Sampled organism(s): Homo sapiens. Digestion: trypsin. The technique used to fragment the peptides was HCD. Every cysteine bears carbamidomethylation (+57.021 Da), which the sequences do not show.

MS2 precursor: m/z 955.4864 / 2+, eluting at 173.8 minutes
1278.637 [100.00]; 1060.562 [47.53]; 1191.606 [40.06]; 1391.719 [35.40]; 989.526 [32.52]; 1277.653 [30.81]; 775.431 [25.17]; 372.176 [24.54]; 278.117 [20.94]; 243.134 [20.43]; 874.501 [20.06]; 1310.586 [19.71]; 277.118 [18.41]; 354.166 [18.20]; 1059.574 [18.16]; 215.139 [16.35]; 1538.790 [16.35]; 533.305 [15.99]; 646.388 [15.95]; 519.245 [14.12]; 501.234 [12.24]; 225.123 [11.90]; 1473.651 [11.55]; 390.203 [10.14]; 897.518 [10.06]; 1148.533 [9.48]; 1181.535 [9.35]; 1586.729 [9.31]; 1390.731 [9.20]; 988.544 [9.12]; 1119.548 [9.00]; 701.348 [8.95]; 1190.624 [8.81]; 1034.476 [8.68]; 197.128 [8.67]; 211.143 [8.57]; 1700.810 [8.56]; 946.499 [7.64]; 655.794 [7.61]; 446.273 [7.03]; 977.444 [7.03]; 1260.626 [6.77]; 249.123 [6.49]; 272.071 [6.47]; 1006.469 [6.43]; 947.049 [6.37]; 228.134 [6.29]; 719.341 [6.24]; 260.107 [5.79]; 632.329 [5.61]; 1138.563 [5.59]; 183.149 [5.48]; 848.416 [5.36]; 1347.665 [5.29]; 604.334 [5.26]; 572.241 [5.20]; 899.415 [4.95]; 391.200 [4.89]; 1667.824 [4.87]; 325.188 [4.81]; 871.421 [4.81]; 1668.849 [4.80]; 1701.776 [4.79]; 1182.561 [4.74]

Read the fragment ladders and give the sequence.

Given a precursor m/z of 955.4864 and a charge of 2+, the neutral mass equals 1908.958 Da.

y series (read from the C-terminus; start 19.018, water plus a proton):
y? 446.273: +427.255 = an unassigned stretch
y? 533.305: +87.032 = S
y? 646.388: +113.083 = L/I
y? 775.431: +129.043 = E
y? 874.501: +99.070 = V
y? 989.526: +115.025 = possibly D
y? 1060.562: +71.036 = A
y? 1191.606: +131.044 = M
y? 1278.637: +87.031 = S
y? 1391.719: +113.082 = L/I
y? 1538.790: +147.071 = F
y? 1667.824: +129.034 = E
Remaining mass between the last y ion and MH+: 242.14 = a gap that may be E + L/I, or K + N (this step gives no order)

b series, N-terminal end first, starting from the mass of a proton (1.007):
b2 243.134: +242.127 = a gap that may be E + L/I, or K + N (this step gives no order)
b3 372.176: +129.042 = E
b4 519.245: +147.069 = F
b5 632.329: +113.084 = L/I

Combined: [242.127 Da]EFLSMA[115.025 Da]VELS[427.255 Da]. These steps give only the mass of each gap. Mass does not tell L from I, so L stands for either.

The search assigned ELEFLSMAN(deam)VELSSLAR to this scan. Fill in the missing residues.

242.127 = EL (calculated 242.127)
115.025 = N(deam) (calculated 115.027)
427.255 = SLAR (calculated 427.254)
The whole peptide comes to 1908.950 Da, against 1908.958 measured.

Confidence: confident
Peak annotations:
- y4, 446.273
- y5, 533.305
- y6, 646.388
- y7, 775.431
- y8, 874.501
- y9, 989.526
- y10, 1060.562
- y11, 1191.606
- y12, 1278.637
- y13, 1391.719
- y14, 1538.790
- y15, 1667.824
- b2, 243.134
- b3, 372.176
- b4, 519.245
- b5, 632.329
- y12-H2O, 1260.626
- b2-H2O, 225.123
- b3-H2O, 354.166
- b4-H2O, 501.234
- b6-H2O, 701.348
- a2, 215.139
- a5, 604.334
- EF-CO internal, 249.123
- EF internal, 277.118
- LEF internal, 390.203